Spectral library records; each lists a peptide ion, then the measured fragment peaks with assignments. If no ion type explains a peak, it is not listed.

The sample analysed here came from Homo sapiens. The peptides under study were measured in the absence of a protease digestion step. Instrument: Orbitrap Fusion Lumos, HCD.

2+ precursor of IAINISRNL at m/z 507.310
132.10 3 "y1"
157.13 27 "a2"
173.13 4 "IS-CO internal"
183.11 2 "IS-H2O internal"
185.13 38 "b2"
201.12 2 "IS internal"
228.13 13 "y2-H2O"
246.15 2 "y2"
298.21 5 "b3"
299.17 5 "AIN internal"
341.22 3 "INI internal"
384.26 1 "a4"
395.23 1 "b4-NH3"
402.25 4 "y3"
406.73 2 "y7-NH3(2+)"
412.26 7 "b4"
415.25 3 "y7(2+)"
442.25 2 "y8-NH3(2+)"
471.27 2 "y4-H2O"
472.25 2 "y4-NH3"
489.28 41 "y4"
525.34 1 "b5"
584.35 1 "y5-H2O"
602.36 33 "y5"
698.40 3 "y6-H2O"
699.38 10 "y6-NH3"
716.41 100 "y6"
768.47 3 "b7"
812.46 5 "y7-NH3"
829.49 63 "y7"
882.52 2 "b8"
883.50 7 "y8-NH3"
900.53 40 "y8"
Confidence: confident, 99%

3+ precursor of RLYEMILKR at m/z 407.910
136.08 14 "imm(Y)"
175.12 32 "y1"
208.65 5 "y3(2+)"
265.19 4 "y4(2+)"
270.19 12 "b2"
286.19 8 "y2-NH3"
303.21 28 "y2"
330.72 3 "y5(2+)"
399.27 7 "y3-NH3"
405.26 9 "a3"
416.30 90 "y3"
433.26 30 "b3"
529.38 47 "y4"
534.30 18 "a4"
545.27 5 "b4-NH3"
562.30 100 "b4"
660.42 18 "y5"
665.34 17 "a5"
676.31 4 "b5-NH3"
693.34 58 "b5"
778.43 9 "a6"
806.42 9 "b6"
Confidence: confident, 99%

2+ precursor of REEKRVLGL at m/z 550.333
286.15 3 "b2"
341.69 2 "b5-NH3(2+)"
350.20 9 "b5(2+)"
391.22 3 "b6-NH3(2+)"
399.73 3 "b6(2+)"
415.19 15 "b3"
447.76 5 "b7-NH3(2+)"
456.28 6 "b7(2+)"
484.79 5 "b8(2+)"
541.33 7 "precursor-H2O(2+)"
541.82 100 "precursor-NH3(2+)"
682.36 2 "b5-NH3"
685.47 22 "y6"
781.44 3 "b6-NH3"
814.51 6 "y7"
943.56 12 "y8"
Confidence: confident, 99%